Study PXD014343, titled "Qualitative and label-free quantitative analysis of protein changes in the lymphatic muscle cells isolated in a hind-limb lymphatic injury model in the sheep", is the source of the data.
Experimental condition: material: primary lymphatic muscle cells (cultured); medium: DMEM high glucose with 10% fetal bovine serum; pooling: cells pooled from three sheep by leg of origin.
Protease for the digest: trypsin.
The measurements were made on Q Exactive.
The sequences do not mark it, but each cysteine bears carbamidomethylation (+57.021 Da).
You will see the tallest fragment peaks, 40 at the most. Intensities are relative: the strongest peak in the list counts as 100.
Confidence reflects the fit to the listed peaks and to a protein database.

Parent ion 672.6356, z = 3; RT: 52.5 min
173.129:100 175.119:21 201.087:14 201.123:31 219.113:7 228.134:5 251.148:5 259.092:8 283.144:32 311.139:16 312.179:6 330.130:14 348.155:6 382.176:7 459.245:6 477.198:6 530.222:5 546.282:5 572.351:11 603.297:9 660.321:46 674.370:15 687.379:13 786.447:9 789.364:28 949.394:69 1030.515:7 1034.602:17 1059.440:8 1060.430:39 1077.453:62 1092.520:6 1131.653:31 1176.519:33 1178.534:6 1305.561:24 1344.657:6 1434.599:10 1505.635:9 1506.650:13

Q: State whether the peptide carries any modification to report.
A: No, there is none to report.

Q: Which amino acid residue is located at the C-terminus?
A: R = arginine.

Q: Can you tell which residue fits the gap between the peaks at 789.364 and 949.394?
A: Gap of 160.030 observed, consistent with residue mass 160.031 for cysteine (C) with carbamidomethylation.

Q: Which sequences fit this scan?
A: TVYFAEEVQCEGGSFHR
Assignment confidence: 0.99
Alternatives: -

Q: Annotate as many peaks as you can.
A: 173.129 = a2 | 949.394 = y8 | 1077.453 = y9 | 660.321 = y6 | 1060.430 = y9-NH3 | 1176.519 = y10 | 283.144 = internal YF-CO | 201.123 = b2 | 789.364 = y7 | 1305.561 = y11 | 175.119 = y1 | 311.139 = internal YF | 201.087 = internal AE | 330.130 = internal AEE | 1506.650 = y13 13C | 1434.599 = y12 | 1505.635 = y13 | 603.297 = y5 | 259.092 = internal EE | 1059.440 = y9-H2O | 219.113 = internal FA | 382.176 = internal YFA | 312.179 = y2 | 459.245 = y3 | 477.198 = internal FAEE | 348.155 = internal FAE | 228.134 = internal VQ | 546.282 = y4 | 530.222 = y9-H2O++

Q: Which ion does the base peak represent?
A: The signal at m/z 173.129 is annotated a2: the first 2 residues (TV), charge 1+, minus CO.

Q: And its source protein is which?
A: Cysteine and glycine rich protein 1 (CSRP1, A0AC11CEU7), residues 16 to 32; number of other genes with the same peptide: 1.

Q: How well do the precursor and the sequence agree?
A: We calculate m/z 672.6354, so the error is +0.3 ppm.

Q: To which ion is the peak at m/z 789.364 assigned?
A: The ion y7 accounts for m/z 789.364: the last 7 residues (EGGSFHR), charge 1+.